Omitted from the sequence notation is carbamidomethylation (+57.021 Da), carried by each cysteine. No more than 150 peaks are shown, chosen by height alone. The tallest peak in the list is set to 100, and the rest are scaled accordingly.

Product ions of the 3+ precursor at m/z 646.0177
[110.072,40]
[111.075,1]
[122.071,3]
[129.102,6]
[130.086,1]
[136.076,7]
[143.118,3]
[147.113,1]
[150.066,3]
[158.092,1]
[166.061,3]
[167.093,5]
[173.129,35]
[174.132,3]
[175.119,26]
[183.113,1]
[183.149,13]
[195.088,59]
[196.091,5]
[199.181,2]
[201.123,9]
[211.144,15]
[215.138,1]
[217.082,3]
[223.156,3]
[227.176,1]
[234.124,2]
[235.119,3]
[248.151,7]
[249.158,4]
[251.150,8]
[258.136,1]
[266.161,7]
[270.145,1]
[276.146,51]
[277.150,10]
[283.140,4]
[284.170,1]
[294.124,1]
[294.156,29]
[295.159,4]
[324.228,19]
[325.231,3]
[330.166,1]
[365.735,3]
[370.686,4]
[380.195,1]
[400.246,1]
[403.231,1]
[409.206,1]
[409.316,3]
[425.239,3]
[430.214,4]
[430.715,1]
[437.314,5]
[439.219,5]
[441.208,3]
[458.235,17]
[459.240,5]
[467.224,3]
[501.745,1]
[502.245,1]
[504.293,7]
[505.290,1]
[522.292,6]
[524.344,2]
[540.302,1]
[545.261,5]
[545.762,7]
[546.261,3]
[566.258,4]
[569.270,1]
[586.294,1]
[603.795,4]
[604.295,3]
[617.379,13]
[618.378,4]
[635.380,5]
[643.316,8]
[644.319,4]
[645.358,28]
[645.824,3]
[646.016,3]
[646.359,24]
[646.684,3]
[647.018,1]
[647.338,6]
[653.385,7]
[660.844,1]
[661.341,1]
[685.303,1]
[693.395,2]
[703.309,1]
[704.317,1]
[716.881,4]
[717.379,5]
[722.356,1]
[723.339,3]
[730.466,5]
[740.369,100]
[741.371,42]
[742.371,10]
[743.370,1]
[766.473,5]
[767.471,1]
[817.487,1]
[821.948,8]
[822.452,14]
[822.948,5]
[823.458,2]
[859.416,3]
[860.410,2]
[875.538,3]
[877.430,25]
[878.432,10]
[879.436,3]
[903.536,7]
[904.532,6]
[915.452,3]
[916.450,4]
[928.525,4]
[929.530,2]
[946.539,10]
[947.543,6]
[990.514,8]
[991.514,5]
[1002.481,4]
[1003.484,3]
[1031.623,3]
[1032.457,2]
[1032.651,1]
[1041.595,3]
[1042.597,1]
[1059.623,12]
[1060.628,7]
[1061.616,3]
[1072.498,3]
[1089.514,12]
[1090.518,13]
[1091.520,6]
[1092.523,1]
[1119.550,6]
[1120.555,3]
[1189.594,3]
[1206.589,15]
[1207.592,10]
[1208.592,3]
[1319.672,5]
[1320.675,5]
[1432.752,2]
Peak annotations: immonium H = 110.072, immonium H isotope = 111.075, y1-NH3 = 158.092, a2 = 167.093, internal IS-CO = 173.129, internal IS-CO isotope = 174.132, y1 = 175.119, internal IS-H2O = 183.113, internal PI-CO = 183.149, b2 = 195.088, b2 isotope = 196.091, internal IL-CO = 199.181, internal IS = 201.123, internal PI = 211.144, internal SE = 217.082, internal IH-CO = 223.156, internal IL = 227.176, internal HP = 235.119, internal IH = 251.150, a3 = 266.161, b3-H2O = 276.146, b3-H2O isotope = 277.150, internal PGQ = 283.140, b3 = 294.156, b3 isotope = 295.159, internal PIL = 324.228, internal PIL isotope = 325.231, internal ISE = 330.166, b7++ = 365.735, y7++ = 370.686, internal EIH = 380.195, b8-H2O++ = 400.246, y8-H2O++ = 430.214, y8-H2O++ isotope = 430.715, internal PILI = 437.314, y8++ = 439.219, y4-NH3 = 441.208, y4 = 458.235, y4 isotope = 459.240, internal SEIH = 467.224, b5 = 504.293, internal PILIS = 524.344, internal PGQPAD = 566.258, y5-NH3 = 569.270, y5 = 586.294, y11++ = 603.795, y11++ isotope = 604.295, b6 = 617.379, b6 isotope = 618.378, y6 = 643.316, y6 isotope = 644.319, parent+++ = 646.016, internal PILISE = 653.385, y13++ = 716.881, y13++ isotope = 717.379, y7-H2O = 722.356, y7-NH3 = 723.339, b7 = 730.466, y7 = 740.369, y7 isotope = 741.371, y7 2nd isotope = 742.371, y7 3rd isotope = 743.370, b8 = 817.487, y15++ = 821.948, y15++ isotope = 822.452, y15++ 2nd isotope = 822.948, y8-H2O = 859.416, y8 = 877.430, y8 isotope = 878.432, y8 2nd isotope = 879.436, b9-H2O = 928.525, b9-H2O isotope = 929.530, b9 = 946.539, b9 isotope = 947.543, y9 = 990.514, y9 isotope = 991.514, a10 = 1031.623, b10 = 1059.623, b10 isotope = 1060.628, y10 = 1119.550, y10 isotope = 1120.555, y11 = 1206.589, y11 isotope = 1207.592, y11 2nd isotope = 1208.592, y12 = 1319.672, y12 isotope = 1320.675, y13 = 1432.752
Potential peptides:
  HGVPILISEIHPGQPADR (very high, 99%)
PTMs: none
Theoretical neutral mass: 1935.0326 Da
Cleavages seen: 13 of 17
Species: Homo sapiens

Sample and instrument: The sample was obtained from Homo sapiens. Spectra were acquired by HCD fragmentation.